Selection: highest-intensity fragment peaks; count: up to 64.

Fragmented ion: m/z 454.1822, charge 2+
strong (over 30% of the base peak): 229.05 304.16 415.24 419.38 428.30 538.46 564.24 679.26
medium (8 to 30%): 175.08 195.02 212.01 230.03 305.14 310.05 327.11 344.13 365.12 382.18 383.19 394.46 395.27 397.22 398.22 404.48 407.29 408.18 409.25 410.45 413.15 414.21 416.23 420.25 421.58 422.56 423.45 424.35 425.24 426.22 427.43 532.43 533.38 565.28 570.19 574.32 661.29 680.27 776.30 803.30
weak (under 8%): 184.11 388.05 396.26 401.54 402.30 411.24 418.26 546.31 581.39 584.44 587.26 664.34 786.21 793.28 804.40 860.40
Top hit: NNDMEER, near certain, 99%
Modified residues: none
Explained intensity: 41%
Cleavages seen: 5 of 6
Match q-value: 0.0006
Residues the ladder does not order: M4-E5
Fragment matches: y1 175.08, b2-NH3 212.01, b2 229.05, y2 304.16, b3-NH3 327.11, b3 344.13, y6²⁺ 397.22, y4-H2O 546.31, y4 564.24, y4 13C 565.28, b5-NH3 587.26, y5-H2O 661.29, y5 679.26, y5 13C 680.27, y6-NH3 776.30, y6 793.28

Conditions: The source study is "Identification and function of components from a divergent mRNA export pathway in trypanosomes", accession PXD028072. Source species: Trypanosoma cruzi Dm28c. The sample: strain: Dm28c; genotype: wild type. Peptides were produced with trypsin as the protease. Instrument used: LTQ Orbitrap XL ETD. Fragment tolerance: 0.5 m/z.